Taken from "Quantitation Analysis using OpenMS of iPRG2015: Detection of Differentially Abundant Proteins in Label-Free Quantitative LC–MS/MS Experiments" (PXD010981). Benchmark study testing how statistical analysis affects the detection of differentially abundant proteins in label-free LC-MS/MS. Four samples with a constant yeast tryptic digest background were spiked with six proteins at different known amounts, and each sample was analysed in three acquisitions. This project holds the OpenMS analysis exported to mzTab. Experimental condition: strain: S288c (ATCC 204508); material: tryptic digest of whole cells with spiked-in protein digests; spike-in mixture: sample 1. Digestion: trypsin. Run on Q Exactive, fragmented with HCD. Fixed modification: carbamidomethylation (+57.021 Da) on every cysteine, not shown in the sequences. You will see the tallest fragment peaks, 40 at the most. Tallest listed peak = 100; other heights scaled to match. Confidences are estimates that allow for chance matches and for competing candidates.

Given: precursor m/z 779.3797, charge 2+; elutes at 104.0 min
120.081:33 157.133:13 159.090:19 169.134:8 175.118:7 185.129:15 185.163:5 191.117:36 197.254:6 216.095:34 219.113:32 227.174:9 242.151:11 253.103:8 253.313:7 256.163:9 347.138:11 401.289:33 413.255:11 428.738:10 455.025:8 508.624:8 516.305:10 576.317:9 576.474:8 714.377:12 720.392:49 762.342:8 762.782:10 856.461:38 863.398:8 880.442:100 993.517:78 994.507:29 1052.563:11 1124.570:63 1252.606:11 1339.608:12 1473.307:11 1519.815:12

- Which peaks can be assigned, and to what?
  imm(F) (120.081), y1 (175.118), a2 (191.117), int(SQ) (216.095), b2 (219.113), int(LL) (227.174), int(SQM) (347.138), y3 (401.289), y4 (516.305), y6 (720.392), y7-NH3 (863.398), y7 (880.442), y8 (993.517), y9 (1124.570), y10 (1252.606)

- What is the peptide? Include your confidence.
  AFSQMICGFDLLR [99%]

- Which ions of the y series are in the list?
  y1, y3, y4, y6, y7, y8, y9 and y10.

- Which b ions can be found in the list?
  b2.